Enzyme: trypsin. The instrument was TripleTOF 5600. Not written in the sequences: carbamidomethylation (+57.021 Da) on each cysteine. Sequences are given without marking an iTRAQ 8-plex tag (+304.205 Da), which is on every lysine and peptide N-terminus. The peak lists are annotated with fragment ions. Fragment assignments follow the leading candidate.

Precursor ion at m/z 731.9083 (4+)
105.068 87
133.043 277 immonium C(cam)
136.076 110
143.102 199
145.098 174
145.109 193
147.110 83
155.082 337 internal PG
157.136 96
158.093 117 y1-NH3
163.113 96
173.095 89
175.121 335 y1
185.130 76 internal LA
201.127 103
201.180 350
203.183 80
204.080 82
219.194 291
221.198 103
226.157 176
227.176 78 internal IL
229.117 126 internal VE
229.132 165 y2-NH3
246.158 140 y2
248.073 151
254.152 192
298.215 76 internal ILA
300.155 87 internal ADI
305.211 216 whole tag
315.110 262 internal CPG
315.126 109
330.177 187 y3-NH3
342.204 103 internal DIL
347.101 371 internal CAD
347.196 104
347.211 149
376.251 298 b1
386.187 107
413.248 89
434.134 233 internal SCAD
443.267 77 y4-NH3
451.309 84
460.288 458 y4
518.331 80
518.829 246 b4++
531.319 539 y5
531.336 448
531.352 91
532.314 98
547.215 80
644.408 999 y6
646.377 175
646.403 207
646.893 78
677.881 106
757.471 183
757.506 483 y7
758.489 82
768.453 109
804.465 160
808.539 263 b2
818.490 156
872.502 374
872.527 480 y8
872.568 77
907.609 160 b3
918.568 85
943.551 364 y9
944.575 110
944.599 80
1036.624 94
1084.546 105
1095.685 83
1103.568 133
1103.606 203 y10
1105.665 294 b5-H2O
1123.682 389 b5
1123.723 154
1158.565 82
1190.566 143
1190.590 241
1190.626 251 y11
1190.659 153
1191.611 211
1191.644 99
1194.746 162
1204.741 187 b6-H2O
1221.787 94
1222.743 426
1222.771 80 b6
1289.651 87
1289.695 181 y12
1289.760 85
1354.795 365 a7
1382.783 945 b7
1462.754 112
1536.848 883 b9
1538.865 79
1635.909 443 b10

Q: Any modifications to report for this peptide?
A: No.

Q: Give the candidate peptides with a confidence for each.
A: AKVESVCPGVVSCADILAITAR
Confidence: confident

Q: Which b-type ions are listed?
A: b1, b2, b3, b4, b5, b6, b7, b9 and b10.

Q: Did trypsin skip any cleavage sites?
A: Yes, 1; the enzyme did not cut after K2.